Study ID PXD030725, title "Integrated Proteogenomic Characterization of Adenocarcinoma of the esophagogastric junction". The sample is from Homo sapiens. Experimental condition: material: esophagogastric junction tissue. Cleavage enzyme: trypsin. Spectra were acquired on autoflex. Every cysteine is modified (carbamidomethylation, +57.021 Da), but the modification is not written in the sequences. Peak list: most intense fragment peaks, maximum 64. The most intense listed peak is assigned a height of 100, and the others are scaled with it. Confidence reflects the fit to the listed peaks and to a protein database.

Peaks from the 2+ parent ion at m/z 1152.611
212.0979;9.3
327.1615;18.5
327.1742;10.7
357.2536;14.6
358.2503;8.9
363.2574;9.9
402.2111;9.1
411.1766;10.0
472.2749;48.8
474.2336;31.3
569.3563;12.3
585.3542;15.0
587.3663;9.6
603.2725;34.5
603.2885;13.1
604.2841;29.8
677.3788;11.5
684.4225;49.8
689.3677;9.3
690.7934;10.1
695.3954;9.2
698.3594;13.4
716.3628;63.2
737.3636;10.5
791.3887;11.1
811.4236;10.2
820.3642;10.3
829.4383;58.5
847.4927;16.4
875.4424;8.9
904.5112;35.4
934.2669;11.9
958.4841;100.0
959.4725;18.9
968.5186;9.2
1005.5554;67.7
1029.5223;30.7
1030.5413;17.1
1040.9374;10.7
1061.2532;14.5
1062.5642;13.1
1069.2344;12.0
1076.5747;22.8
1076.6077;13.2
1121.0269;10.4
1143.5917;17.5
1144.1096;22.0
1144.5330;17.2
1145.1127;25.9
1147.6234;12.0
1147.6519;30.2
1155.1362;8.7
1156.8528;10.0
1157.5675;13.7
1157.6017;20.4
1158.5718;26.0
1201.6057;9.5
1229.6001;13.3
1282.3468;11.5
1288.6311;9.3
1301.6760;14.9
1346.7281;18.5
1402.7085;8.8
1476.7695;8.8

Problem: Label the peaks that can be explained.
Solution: {"y3": 357.2536, "y4": 472.2749, "y5": 585.3542, "y6": 684.4225, "y7": 847.4927, "y8": 904.5112, "y9": 1005.5554, "y10": 1076.6077, "y11": 1147.6234, "y13": 1346.7281, "b4": 327.1615, "b5": 474.2336, "b6": 603.2725, "b7": 716.3628, "b8": 829.4383, "b9": 958.4841, "b10": 1029.5223, "b11": 1157.5675, "b7-H2O": 698.3594, "b8-H2O": 811.4236, "precursor-H2O²⁺": 1143.5917, "precursor-NH3²⁺": 1144.1096}

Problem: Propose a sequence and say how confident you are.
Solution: PGTAFELLEAQAATGYVIDPIK (firm)

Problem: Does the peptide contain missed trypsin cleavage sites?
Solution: Missed cleavages: none.

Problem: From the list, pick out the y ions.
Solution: y3, y4, y5, y6, y7, y8, y9, y10, y11 and y13.

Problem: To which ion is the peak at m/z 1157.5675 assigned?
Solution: m/z 1157.5675 is identified as b11, representing the first 11 residues (PGTAFELLEAQ), charge 1+.

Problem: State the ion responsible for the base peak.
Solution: You are looking at b9 at m/z 958.4841, which corresponds to the first 9 residues (PGTAFELLE), charge 1+.